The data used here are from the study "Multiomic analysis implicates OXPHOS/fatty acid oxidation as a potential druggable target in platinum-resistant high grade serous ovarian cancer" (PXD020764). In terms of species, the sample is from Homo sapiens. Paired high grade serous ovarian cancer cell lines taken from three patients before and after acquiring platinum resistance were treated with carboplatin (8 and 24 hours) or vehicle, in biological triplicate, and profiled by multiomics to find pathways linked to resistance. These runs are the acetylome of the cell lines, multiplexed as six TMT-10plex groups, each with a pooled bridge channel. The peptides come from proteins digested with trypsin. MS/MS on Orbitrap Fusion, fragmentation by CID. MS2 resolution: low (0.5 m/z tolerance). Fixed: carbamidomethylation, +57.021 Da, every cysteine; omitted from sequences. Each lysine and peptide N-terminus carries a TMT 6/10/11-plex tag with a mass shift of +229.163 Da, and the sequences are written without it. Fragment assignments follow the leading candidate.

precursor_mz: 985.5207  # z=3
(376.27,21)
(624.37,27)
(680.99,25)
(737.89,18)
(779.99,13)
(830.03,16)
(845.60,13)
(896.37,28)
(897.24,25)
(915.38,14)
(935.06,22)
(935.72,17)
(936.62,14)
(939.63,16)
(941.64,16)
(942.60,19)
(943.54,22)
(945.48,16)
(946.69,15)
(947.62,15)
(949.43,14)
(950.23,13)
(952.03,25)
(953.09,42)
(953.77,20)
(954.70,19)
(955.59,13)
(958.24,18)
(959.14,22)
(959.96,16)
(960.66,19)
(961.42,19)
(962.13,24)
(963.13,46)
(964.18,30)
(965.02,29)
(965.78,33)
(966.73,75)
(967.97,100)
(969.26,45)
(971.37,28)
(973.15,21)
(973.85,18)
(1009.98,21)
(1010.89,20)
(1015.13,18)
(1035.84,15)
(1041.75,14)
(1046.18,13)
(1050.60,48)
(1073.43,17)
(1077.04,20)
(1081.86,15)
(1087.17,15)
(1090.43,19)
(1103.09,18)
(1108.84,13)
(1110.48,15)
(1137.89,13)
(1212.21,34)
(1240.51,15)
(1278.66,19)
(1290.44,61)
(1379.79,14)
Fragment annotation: 376.27 is y1+, 1050.60 is y7+, 1278.66 is y9+, 1379.79 is y10+, 1041.75 is y16++, 624.37 is b8++, 680.99 is b9++, 737.89 is b10++, 896.37 is b13++, 953.09 is b14++, 1090.43 is b16++, 1212.21 is b18++, 1290.44 is b20++, 830.03 is b12-H2O++, 845.60 is y13-H2O++ or a5+, 1240.51 is b19++ or y19++
Potential peptides:
- VFHFLVFQLNTTDLDCNEGVK	confident
PTMs: only the fixed ones | Precursor mass error: -0.4 ppm | Intensity explained: 28% | Bond coverage: 11 of 20 | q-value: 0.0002 | Protein: Large ribosomal subunit protein mL37 (MRPL37, Q9BZE1) | Organism: Homo sapiens | Measured neutral mass: 2953.540 Da